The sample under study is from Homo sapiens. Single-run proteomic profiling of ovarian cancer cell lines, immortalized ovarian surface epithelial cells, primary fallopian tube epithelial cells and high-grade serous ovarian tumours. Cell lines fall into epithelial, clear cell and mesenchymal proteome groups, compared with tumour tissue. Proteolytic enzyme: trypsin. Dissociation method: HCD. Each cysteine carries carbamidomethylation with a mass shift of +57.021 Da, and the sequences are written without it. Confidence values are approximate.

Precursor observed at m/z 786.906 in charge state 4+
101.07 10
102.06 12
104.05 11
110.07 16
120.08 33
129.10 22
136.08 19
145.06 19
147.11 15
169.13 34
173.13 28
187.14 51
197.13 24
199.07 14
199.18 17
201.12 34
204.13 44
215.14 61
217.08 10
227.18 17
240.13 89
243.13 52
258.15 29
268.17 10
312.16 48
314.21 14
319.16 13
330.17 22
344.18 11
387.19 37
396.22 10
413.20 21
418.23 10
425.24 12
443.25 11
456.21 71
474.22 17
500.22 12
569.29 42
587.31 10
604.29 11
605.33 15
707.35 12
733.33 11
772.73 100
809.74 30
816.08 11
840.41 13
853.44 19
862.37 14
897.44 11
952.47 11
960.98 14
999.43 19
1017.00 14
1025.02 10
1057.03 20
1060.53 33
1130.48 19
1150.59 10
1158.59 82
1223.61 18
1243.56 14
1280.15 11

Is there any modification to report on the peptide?
Yes, it carries carbamylation on the N-terminus.

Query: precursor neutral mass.
Mass (neutral) 3143.595 Da, computed as (m/z − 1.00728) × 4.

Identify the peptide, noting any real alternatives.
1. (+43.01)-TIESILEPVAQQISHLVIMHEEGEVDGK	99%

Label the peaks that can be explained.
Imm-Q (101.07), Imm-E (102.06), Imm-M (104.05), Imm-H (110.07), y(1)-H2O (129.10), b(1) (145.06), y(1) (147.11), internal-PV-CO (169.13), internal-SI-CO (173.13), internal-PV (197.13), internal-ES-H2O (199.07), internal-IL-CO (199.18), internal-SI (201.12), y(2) (204.13), internal-IE-CO (215.14), internal-ES (217.08), internal-IL (227.18), b(2)-H2O (240.13), internal-IE (243.13), b(2) (258.15), internal-PVA (268.17), internal-IES-H2O (312.16), internal-SIL (314.21), y(3) (319.16), internal-IES (330.17), b(3) (387.19), internal-PVAQ (396.22), y(4) (418.23), internal-IESI (443.25), b(4)-H2O (456.21), b(4) (474.22), y(9)++ (500.22), b(5)-H2O (569.29), b(5) (587.31), y(6) (604.29), y(19)+++ (707.35), y(7) (733.33), y(21)+++ (772.73), y(15)++ (840.41), y(23)+++ (853.44), y(17)-NH3++ (952.47), y(17)++ (960.98), y(9) (999.43), y(18)++ (1025.02), y(19)++ (1060.53), y(10) (1130.48), y(21)++ (1158.59), y(11) (1243.56)

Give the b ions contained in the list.
b1, b2, b3, b4 and b5.

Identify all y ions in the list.
y1, y2, y3, y4, y6, y7, y9, y10, y11, y15, y17, y18, y19, y21 and y23.

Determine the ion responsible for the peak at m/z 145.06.
The peak at m/z 145.06 comes from b(1), that is, the first residue (T), charge 1+.